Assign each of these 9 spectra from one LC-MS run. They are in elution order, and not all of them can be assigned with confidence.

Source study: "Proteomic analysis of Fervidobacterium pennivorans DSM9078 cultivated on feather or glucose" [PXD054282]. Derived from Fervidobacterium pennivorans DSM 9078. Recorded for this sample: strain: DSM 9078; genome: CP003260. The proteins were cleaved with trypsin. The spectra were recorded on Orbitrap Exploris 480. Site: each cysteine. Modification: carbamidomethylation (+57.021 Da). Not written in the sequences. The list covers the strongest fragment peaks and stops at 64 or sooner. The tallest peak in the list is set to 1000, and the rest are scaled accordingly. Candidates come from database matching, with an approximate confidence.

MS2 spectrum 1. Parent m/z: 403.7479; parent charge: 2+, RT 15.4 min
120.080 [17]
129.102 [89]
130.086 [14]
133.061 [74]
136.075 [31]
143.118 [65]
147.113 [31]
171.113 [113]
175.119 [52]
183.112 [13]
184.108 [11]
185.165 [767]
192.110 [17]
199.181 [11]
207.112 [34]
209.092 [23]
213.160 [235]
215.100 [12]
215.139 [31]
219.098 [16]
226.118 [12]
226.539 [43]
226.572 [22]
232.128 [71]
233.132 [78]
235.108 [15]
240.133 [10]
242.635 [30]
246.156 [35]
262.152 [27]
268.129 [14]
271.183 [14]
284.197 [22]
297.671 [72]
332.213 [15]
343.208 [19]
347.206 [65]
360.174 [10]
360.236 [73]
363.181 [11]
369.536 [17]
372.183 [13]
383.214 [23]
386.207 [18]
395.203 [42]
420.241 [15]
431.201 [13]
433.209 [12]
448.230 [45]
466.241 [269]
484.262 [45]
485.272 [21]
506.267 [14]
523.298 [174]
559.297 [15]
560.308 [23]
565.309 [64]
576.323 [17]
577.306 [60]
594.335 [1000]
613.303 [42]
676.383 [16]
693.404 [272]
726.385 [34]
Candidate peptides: {"IVAYGRK": "85%"}
Monoisotopic mass: 805.4810 Da | Precursor mass error: +0.3 ppm | From protein: Fibronectin type-III domain-containing protein (Ferpe_1845, H9UEF3) | Protein positions: 149-155
Fragment assignments: 147.11 [y1+], 360.24 [y3+], 523.30 [y4+], 262.15 [y4++], 594.34 [y5+], 297.67 [y5++], 693.40 [y6+], 347.21 [y6++], 213.16 [b2+], 284.20 [b3+], 129.10 [y1-H2O+], 130.09 [y1-NH3+], 343.21 [y3-NH3+], 506.27 [y4-NH3+], 577.31 [y5-NH3+], 676.38 [y6-NH3+], 185.17 [a2+], 143.12 [int VA-CO], 171.11 [int VA], 207.11 [int AY-CO], 235.11 [int AY], 448.23 [int AYGR], 136.08 [immonium Y]
Probably mixed in: NKEIIETHAR (3+), giving 175.12 [y1+], 246.16 [y2+], 383.21 [y3+], 484.26 [y4+], 485.27 [b4+], 613.30 [y5+], 726.39 [y6+]

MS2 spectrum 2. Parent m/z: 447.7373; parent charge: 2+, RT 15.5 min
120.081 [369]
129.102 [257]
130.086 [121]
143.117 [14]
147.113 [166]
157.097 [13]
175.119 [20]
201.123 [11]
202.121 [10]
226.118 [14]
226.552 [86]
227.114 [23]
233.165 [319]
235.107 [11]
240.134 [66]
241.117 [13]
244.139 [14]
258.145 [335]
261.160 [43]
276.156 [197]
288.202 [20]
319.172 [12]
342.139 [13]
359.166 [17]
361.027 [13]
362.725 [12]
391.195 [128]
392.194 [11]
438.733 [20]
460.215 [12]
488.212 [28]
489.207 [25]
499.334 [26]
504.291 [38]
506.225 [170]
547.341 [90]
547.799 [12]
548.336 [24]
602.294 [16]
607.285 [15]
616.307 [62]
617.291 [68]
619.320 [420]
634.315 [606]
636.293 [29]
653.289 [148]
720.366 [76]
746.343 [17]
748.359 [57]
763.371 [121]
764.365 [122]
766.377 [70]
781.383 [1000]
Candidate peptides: {"IFSRDEK": "70%"}
Fragment assignments: 147.11 [y1+], 276.16 [y2+], 634.32 [y5+], 781.38 [y6+], 391.20 [y6++], 261.16 [b2+], 504.29 [b4+], 619.32 [b5+], 748.36 [b6+], 129.10 [y1-H2O+], 130.09 [y1-NH3+], 258.15 [y2-H2O+], 616.31 [y5-H2O+], 617.29 [y5-NH3+], 763.37 [y6-H2O+], 244.14 [b4-NH3++], 602.29 [b5-NH3+], 233.17 [a2+], 720.37 [a6+], 438.73 [precursor-H2O++], 235.11 [int FS], 359.17 [int SRD], 488.21 [int SRDE], 120.08 [immonium F]

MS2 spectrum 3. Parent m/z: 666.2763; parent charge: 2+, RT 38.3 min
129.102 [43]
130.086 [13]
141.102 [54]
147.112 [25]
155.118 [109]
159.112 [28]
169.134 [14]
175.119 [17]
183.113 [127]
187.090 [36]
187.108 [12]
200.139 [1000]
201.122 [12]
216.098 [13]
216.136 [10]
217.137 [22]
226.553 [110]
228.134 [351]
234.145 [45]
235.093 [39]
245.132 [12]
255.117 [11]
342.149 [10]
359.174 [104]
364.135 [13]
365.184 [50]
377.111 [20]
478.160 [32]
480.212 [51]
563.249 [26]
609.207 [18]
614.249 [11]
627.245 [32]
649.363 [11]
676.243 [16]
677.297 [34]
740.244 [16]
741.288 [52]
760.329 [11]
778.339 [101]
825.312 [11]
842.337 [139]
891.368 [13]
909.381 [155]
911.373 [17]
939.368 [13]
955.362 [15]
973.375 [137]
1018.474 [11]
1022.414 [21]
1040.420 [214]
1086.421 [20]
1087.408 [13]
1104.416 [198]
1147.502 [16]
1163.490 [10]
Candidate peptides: {"NIMMTNM(+15.99)DMSK": "99%"}
Monoisotopic mass: 1330.5390 Da | Precursor mass error: -0.7 ppm | From protein: Flagellin (Ferpe_1849, H9UEF6) | Protein positions: 15-25
Fragment assignments: 147.11 [y1+], 234.15 [y2+], 365.18 [y3+], 480.21 [y4+], 627.25 [y5+], 741.29 [y6+], 842.34 [y7+], 973.38 [y8+], 1104.42 [y9+], 228.13 [b2+], 359.17 [b3+], 129.10 [y1-H2O+], 130.09 [y1-NH3+], 216.14 [y2-H2O+], 563.25 [y5-CH4SO+], 778.34 [y7-CH4SO+], 825.31 [y7-NH3+], 909.38 [y8-CH4SO+], 955.36 [y8-H2O+], 1040.42 [y9-CH4SO+], 342.15 [b3-NH3+], 200.14 [a2+], 216.10 [int TN], 217.14 [int IM-CO], 245.13 [int IM], 364.14 [int MMT], 377.11 [int NM(+15.99)D], 478.16 [int TNM(+15.99)D]

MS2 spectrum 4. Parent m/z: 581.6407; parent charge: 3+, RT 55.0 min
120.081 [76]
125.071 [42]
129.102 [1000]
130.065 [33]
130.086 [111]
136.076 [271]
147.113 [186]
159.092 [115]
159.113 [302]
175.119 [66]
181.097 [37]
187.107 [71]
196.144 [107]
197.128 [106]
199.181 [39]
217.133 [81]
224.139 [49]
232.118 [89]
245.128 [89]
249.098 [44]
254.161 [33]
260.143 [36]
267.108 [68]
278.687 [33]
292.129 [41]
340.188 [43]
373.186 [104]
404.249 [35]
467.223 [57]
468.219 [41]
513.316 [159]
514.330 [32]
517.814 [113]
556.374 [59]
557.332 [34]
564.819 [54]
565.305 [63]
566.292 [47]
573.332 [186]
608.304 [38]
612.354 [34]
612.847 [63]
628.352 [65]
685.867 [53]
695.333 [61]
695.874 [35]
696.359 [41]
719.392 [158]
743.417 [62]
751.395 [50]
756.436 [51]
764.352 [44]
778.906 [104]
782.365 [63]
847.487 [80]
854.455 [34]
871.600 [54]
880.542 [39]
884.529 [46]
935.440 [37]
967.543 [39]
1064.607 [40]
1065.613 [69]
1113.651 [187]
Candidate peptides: {"(-17.03)-QIQDVESLKSEVTGVK": "90%"}
Monoisotopic mass: 1741.9098 Da | Precursor mass error: -5.5 ppm | From protein: S-layer protein (Ferpe_1133, H9UCJ1) | Protein positions: 377-392
Fragment assignments: 147.11 [y1+], 404.25 [y4+], 719.39 [y7+], 847.49 [y8+], 695.87 [y13++], 129.10 [y1-H2O+], 130.09 [y1-NH3+], 751.40 [y14-NH3++], 197.13 [a2+]

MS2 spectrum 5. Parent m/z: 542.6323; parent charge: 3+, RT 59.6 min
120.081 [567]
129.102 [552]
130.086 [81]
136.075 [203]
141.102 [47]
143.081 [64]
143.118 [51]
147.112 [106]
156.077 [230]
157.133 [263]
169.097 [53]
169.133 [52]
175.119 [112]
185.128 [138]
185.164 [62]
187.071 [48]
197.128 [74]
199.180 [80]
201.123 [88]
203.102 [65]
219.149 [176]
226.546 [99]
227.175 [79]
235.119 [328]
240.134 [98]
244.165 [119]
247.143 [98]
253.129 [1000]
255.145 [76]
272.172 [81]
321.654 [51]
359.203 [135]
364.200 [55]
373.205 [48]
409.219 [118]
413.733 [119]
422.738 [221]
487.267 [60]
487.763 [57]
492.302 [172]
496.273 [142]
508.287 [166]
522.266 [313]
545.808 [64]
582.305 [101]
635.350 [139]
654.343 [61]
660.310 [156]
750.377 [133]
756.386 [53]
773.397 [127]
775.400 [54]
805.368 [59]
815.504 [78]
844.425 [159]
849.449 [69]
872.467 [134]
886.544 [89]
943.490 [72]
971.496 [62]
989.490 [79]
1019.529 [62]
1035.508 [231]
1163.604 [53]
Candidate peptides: unknown
Seems to contain ions of: LAFEKGEVDIYSPR (3+), giving 175.12 [y1+], 185.13 [b2+], 272.17 [y2+], 359.20 [y3+], 522.27 [y4+], 635.35 [y5+], 750.38 [y6+], 775.40 [b7+], 849.45 [y7+], 989.49 [b9+], 1035.51 [y9+], 1163.60 [y10+]

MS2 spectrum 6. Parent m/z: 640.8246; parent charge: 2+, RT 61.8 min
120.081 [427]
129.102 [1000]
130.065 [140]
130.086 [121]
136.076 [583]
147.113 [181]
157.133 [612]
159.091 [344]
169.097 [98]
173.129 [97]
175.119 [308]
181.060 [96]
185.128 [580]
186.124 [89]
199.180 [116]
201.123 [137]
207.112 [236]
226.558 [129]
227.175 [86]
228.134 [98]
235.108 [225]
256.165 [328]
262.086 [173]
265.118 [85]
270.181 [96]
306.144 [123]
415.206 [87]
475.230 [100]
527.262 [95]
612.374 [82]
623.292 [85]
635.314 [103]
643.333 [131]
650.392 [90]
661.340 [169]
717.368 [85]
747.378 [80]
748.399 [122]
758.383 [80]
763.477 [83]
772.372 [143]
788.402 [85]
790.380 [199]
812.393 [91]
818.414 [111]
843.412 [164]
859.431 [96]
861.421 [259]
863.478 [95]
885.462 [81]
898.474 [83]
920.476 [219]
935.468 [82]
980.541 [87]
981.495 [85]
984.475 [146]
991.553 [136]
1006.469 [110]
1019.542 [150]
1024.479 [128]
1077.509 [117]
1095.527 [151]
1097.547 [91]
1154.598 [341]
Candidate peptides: {"ALFHIM(+15.99)DYVR": "90%"}
Monoisotopic mass: 1279.6383 Da | Precursor mass error: -2.9 ppm | From protein: Glycosyltransferase (Ferpe_0502, H9UAU7) | Protein positions: 171-180
Fragment assignments: 175.12 [y1+], 812.39 [y6+], 475.23 [y7++], 185.13 [b2+], 635.31 [y5-CH4SO+], 748.40 [y6-CH4SO+], 885.46 [y7-CH4SO+], 157.13 [a2+], 120.08 [immonium F], 136.08 [immonium Y]

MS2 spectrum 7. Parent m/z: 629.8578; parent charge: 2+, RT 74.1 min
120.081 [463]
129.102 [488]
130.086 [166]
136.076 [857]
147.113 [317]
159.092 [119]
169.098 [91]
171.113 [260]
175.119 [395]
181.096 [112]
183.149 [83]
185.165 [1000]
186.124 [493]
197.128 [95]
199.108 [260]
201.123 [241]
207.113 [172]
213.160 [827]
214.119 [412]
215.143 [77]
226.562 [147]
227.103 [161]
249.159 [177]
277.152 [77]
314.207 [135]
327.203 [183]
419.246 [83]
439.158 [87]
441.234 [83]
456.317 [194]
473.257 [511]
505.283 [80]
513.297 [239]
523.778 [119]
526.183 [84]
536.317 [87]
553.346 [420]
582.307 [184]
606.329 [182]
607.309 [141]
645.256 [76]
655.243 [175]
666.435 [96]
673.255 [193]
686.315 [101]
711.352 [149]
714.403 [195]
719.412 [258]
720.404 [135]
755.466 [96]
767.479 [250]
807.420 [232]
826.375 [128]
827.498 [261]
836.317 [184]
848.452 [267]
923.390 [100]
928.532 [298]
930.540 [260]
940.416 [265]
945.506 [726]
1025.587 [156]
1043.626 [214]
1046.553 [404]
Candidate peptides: no peptide assigned

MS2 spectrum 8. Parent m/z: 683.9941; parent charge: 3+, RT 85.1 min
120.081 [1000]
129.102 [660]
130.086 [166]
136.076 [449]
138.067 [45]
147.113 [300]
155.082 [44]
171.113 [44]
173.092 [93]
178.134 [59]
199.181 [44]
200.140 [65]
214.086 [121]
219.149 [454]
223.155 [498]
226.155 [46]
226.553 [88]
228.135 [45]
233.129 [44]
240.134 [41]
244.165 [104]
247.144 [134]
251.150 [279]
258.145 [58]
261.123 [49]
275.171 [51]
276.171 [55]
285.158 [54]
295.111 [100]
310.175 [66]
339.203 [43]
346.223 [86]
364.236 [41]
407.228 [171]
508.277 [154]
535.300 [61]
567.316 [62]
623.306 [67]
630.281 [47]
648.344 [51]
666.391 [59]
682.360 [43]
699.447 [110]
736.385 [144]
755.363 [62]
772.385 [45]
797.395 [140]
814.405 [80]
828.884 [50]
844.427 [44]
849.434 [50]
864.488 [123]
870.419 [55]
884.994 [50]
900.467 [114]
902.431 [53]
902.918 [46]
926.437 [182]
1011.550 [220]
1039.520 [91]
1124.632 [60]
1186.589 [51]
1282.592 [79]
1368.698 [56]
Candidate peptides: {"FVFM(+15.99)NLDDFEKMEIQK": "90%"}
Monoisotopic mass: 2048.9587 Da | Precursor mass error: +0.8 ppm | From protein: Valine--tRNA ligase (valS, H9UBI1) | Protein positions: 581-596
Fragment assignments: 147.11 [y1+], 275.17 [y2+], 648.34 [y5+], 1282.59 [y10+], 755.36 [y12++], 828.88 [y13++], 902.43 [y14++], 247.14 [b2+], 129.10 [y1-H2O+], 130.09 [y1-NH3+], 258.15 [y2-NH3+], 870.42 [y14-CH4SO++], 219.15 [a2+], 120.08 [immonium F]
Probably mixed in: HILGNFDEIFKIDTPYK (3+), giving 251.15 [b2+], 310.18 [y2+], 364.24 [b3+], 407.23 [y3+], 508.28 [y4+], 535.30 [b5+], 623.31 [y5+], 736.39 [y6+], 797.40 [b7+], 864.49 [y7+], 926.44 [b8+], 1011.55 [y8+], 1039.52 [b9+], 1124.63 [y9+], 1186.59 [b10+], 1368.70 [y11+]

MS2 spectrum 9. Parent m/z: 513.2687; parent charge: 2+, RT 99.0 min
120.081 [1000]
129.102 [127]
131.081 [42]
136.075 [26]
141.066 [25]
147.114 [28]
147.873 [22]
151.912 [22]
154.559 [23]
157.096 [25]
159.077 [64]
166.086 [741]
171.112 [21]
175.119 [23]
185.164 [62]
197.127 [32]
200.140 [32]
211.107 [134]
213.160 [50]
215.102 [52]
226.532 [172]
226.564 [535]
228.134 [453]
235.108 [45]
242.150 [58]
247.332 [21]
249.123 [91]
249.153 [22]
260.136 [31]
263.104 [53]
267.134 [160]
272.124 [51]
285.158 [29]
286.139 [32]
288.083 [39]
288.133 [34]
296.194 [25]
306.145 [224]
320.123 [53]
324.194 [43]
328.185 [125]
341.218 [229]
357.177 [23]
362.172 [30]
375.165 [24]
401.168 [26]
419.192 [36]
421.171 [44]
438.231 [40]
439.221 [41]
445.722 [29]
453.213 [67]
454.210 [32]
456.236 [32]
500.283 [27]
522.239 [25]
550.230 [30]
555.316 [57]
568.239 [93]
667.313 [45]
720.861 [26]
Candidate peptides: none found